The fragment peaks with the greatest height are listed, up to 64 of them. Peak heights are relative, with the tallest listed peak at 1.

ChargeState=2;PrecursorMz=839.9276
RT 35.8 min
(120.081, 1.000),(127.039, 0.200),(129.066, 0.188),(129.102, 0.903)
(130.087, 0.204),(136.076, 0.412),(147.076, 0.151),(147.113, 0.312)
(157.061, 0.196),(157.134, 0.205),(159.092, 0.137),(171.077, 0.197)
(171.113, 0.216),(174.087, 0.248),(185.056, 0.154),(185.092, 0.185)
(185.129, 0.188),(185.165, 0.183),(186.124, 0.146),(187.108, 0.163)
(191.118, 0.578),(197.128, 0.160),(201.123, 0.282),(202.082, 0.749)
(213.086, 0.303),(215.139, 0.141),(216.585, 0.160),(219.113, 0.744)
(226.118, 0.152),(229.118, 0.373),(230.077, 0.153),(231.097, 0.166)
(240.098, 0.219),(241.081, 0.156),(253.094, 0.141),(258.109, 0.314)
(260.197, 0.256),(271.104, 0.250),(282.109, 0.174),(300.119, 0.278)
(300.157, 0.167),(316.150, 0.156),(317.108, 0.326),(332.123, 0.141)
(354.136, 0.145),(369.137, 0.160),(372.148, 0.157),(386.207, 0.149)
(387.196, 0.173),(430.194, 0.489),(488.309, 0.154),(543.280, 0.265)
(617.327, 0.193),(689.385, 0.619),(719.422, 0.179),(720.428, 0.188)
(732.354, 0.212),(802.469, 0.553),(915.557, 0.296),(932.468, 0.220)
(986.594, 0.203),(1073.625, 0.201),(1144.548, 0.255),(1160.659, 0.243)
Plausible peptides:
  NSSTESSAIISNDILK | confident
Molecular formula: C69H119N19O29; Mass error: -0.9 ppm; Intensity explained: 37%; Bond coverage: 10 of 15; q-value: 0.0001; Precursor neutral mass: 1677.841 Da
Ions assigned: y1-H2O (129.10) | b2 (202.08) | y6 (689.39) | y7 (802.47) | internal-ISND (430.19) | internal-SND (317.11) | y1 (147.11) | y8 (915.56) | y2 (260.20) | b3-H2O (271.10) | a2 (174.09) | y11 (1160.66) | y1-NH3 (130.09) | y9 (986.59) | y10 (1073.63) | b4-H2O (372.15) | y4 (488.31) | b2-NH3 (185.06)

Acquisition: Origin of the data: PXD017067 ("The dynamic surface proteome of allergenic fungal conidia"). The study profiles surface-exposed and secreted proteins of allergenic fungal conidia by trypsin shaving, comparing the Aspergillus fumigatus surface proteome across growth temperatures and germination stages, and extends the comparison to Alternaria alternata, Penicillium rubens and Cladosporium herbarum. The digesting enzyme was trypsin. MS/MS acquired on Q Exactive.